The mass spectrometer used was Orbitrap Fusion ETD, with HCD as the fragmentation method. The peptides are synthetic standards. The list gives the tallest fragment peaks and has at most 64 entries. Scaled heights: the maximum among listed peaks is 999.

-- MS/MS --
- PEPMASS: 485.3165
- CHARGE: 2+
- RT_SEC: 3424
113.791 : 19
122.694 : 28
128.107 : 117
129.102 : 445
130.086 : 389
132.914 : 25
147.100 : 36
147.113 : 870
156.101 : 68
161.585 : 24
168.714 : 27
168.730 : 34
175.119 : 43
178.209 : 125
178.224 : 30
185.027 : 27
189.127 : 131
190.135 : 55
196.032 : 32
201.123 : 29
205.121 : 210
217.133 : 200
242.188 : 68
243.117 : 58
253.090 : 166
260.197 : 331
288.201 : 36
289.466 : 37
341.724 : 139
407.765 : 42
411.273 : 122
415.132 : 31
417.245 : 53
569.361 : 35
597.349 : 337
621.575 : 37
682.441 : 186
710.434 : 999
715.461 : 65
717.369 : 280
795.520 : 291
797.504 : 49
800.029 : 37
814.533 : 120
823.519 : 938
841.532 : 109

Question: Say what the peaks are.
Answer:
mz,ion
147.113,y1
260.197,y2
715.461,y5
814.533,y6
407.765,y6^2
156.101,b1
411.273,b3
597.349,b4
710.434,b5
823.519,b6
129.102,y1-18
130.086,y1-17
242.188,y2-18
797.504,y6-17
128.107,a1
682.441,a5
795.520,a6

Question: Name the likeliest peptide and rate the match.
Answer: [Acetyl]-LVRWLLK
Probability correct: 85%
Could also be: -

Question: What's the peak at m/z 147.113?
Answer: At m/z 147.113: y1, corresponding to the last residue (K), charge 1+.

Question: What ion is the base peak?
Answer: mz=710.434; ion=b5; description=the first 5 residues (LVRWL), charge 1+